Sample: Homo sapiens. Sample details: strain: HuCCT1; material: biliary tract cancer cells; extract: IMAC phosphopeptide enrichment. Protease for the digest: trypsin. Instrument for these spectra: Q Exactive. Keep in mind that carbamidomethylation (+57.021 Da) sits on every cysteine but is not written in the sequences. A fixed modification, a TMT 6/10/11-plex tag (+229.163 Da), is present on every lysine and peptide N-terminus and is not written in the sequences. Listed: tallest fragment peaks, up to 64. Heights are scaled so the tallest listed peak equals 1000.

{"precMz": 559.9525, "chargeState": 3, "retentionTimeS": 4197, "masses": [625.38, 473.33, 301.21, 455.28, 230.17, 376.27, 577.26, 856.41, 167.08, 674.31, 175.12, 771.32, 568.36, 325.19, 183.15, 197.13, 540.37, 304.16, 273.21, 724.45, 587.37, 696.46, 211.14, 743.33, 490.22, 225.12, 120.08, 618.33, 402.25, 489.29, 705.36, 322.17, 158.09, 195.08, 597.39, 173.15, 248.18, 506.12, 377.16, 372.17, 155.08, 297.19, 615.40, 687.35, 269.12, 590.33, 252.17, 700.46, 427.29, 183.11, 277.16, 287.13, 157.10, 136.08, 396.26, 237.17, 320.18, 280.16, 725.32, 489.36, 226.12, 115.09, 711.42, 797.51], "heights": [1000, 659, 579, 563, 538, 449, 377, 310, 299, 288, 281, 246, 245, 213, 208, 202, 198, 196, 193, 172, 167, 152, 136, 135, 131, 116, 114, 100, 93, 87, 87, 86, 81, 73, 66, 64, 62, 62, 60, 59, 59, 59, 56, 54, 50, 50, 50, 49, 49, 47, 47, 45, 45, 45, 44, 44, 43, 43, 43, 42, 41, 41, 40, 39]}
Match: APGLGVLS(ph)PSGEER - confident, 99%
Chemical formula: C66[13C]4H118N18[15N]O26P
Theoretical neutral mass: 1676.8338 Da
Mass error: +1.1 ppm
Backbone bonds with an ion: 10 of 13
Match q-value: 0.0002
From protein: Myosin light chain kinase, smooth muscle (MYLK, Q15746)
Residues whose order the peaks leave open: P2-G3, L7-S8, G11-E12
Assigned peaks: 155.08 is int PG; 157.10 is int GV; 158.09 is y1-NH3; 175.12 is y1; 230.17 is whole tag; 273.21 is a1; 287.13 is y2-NH3; 301.21 is b1; 304.16 is y2; 325.19 is int PGLG; 372.17 is y7-H3PO4++; 427.29 is a3; 455.28 is b3; 490.22 is y4; 540.37 is a4; 568.36 is b4; 577.26 is y5; 597.39 is a5; 625.38 is b5; 674.31 is y6; 696.46 is a6; 724.45 is b6; 743.33 is y7-H3PO4; 856.41 is y8-H3PO4